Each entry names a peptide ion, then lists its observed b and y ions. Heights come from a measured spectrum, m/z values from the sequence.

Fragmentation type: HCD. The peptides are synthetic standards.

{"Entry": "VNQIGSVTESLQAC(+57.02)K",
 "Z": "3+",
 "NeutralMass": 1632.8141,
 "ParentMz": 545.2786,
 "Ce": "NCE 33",
 "ions": [[147.113, 417, "y1"], [214.119, 223, "b2"], [307.143, 527, "y2"], [310.165, 30, "y5²⁺"], [342.177, 483, "b3"], [353.681, 24, "y6²⁺"], [378.181, 614, "y3"], [455.261, 154, "b4"], [468.726, 64, "y8²⁺"], [506.239, 554, "y4"], [512.283, 30, "b5"], [599.315, 178, "b6"], [619.323, 410, "y5"], [698.383, 76, "b7"], [706.355, 999, "y6"], [799.431, 171, "b8"], [835.398, 531, "y7"], [936.445, 514, "y8"], [1035.514, 31, "y9"], [1179.567, 68, "y11"]]}

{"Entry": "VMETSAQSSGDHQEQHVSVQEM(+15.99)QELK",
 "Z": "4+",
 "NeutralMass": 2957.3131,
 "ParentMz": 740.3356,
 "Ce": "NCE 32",
 "ions": [[147.113, 259, "y1"], [231.116, 999, "b2"], [260.197, 217, "y2"], [360.159, 143, "b3"], [461.206, 33, "b4"], [517.298, 9, "y4"], [548.238, 21, "b5"], [603.805, 26, "y10²⁺"], [619.276, 25, "b6"], [664.333, 120, "y5"], [672.335, 42, "y11²⁺"], [738.003, 119, "y19³⁺"], [744.307, 74, "b14²⁺"], [747.334, 17, "b7"], [793.376, 49, "y6"], [804.368, 102, "y21³⁺"], [833.379, 360, "y22³⁺"], [867.061, 351, "y23³⁺"], [876.866, 19, "b16²⁺"], [910.075, 164, "y24³⁺"], [921.435, 92, "y7"], [933.444, 131, "y15²⁺"], [953.755, 93, "y25³⁺"], [978.420, 17, "b10"], [990.958, 34, "y16²⁺"], [1019.450, 79, "b19²⁺"], [1019.468, 79, "y17²⁺"], [1020.503, 161, "y8"], [1062.984, 227, "y18²⁺"], [1106.500, 457, "y19²⁺"], [1170.530, 157, "y20²⁺"], [1206.048, 143, "y21²⁺"], [1249.564, 127, "y22²⁺"], [1343.662, 30, "y11"]]}

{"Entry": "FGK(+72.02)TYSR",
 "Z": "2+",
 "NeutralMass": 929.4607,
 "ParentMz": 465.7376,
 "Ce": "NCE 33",
 "ions": [[175.119, 353, "y1"], [205.097, 86, "b2"], [262.151, 110, "y2"], [363.693, 61, "y5²⁺"], [392.203, 8, "y6²⁺"], [405.213, 171, "b3"], [425.214, 230, "y3"], [506.261, 7, "b4"], [526.262, 806, "y4"], [669.324, 20, "b5"], [726.378, 348, "y5"], [783.400, 999, "y6"]]}

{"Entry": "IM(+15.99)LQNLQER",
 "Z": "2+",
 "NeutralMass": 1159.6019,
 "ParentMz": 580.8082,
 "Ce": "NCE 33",
 "ions": [[175.119, 999, "y1"], [261.127, 235, "b2"], [304.162, 57, "y2"], [374.211, 58, "b3"], [432.220, 111, "y3"], [524.266, 62, "y8²⁺"], [545.304, 80, "y4"], [659.347, 243, "y5"], [787.406, 376, "y6"], [900.490, 882, "y7"], [1047.525, 49, "y8"]]}